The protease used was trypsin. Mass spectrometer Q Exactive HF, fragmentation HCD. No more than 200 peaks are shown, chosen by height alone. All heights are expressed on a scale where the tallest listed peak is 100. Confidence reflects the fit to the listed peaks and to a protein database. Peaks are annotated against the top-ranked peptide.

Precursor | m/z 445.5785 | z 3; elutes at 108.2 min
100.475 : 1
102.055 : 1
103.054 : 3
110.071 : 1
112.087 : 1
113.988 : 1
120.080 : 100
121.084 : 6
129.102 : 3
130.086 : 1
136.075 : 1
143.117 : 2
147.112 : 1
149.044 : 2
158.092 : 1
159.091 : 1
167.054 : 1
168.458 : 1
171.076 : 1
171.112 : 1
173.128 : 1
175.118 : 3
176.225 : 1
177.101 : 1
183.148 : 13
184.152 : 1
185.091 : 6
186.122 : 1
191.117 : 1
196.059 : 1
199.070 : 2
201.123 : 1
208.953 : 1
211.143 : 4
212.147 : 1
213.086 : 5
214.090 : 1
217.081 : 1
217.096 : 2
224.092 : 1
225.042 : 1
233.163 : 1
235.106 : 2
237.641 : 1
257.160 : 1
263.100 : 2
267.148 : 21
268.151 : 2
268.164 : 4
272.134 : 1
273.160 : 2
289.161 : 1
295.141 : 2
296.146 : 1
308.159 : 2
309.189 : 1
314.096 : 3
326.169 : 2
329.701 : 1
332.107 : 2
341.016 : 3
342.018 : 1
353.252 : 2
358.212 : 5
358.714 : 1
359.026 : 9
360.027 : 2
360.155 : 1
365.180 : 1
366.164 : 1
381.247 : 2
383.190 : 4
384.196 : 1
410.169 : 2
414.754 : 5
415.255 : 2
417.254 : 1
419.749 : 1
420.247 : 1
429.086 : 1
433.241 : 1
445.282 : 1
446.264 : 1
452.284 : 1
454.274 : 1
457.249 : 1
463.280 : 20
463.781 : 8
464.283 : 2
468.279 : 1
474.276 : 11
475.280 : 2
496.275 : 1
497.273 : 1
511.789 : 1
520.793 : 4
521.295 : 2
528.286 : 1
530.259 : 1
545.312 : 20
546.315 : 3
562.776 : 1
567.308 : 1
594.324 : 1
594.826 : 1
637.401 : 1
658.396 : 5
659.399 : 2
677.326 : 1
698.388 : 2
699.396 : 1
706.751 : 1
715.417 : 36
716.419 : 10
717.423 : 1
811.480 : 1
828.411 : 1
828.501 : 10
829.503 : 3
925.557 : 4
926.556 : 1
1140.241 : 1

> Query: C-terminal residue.
R, that is, arginine.

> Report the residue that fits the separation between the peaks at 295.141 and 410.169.
Measured gap 115.028 versus residue mass 115.027: a match to aspartate (D).

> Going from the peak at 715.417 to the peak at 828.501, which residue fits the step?
The gap comes to 113.084. The residue that fits is leucine or isoleucine (L/I), residue mass 113.084.

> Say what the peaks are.
175.12 = y1+, 289.16 = y2+, 417.25 = y3+, 474.28 = y4+, 237.64 = y4++, 545.31 = y5+, 273.16 = y5++, 658.40 = y6+, 329.70 = y6++, 715.42 = y7+, 358.21 = y7++, 828.50 = y8+, 414.75 = y8++, 925.56 = y9+, 463.28 = y9++, 309.19 = y9+++, 520.79 = y10++, 594.32 = y11++, 295.14 = b2+, 410.17 = b3+, 677.33 = b6+, 158.09 = y1-NH3+, 272.13 = y2-NH3+, 457.25 = y4-NH3+, 528.29 = y5-NH3+, 698.39 = y7-NH3+, 811.48 = y8-NH3+, 511.79 = y10-H2O++, 267.15 = a2+, 143.12 = int LG-CO, 171.11 = int LG, 183.15 = int PL-CO, 185.09 = int DP-CO, 186.12 = int GK, 211.14 = int PL, 213.09 = int DP, 235.11 = int FD-CO, 257.16 = int AGK, 263.10 = int FD, 268.16 = int PLG, 326.17 = int DPL, 360.16 = int FDP, 381.25 = int PLGL, 383.19 = int DPLG, 452.28 = int PLGLA, 112.09 = R-NH3 immonium, 120.08 = F immonium, 121.08 = F immonium iso1, 184.15 = int PL-CO iso1, 212.15 = int PL iso1, 214.09 = int DP iso1, 268.15 = a2+ iso1, 296.15 = b2+ iso1, 358.71 = y7++ iso1, 384.20 = int DPLG iso1, 415.26 = y8++ iso1, 463.78 = y9++ iso1, 464.28 = y9++ iso2, 475.28 = y4+ iso1, 521.30 = y10++ iso1, 546.32 = y5+ iso1, 594.83 = y11++ iso1, 659.40 = y6+ iso1, 699.40 = y7-NH3+ iso1, 716.42 = y7+ iso1, 717.42 = y7+ iso2, 829.50 = y8+ iso1, 926.56 = y9+ iso1

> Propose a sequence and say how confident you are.
FFDPLGLAGKNR, 0.99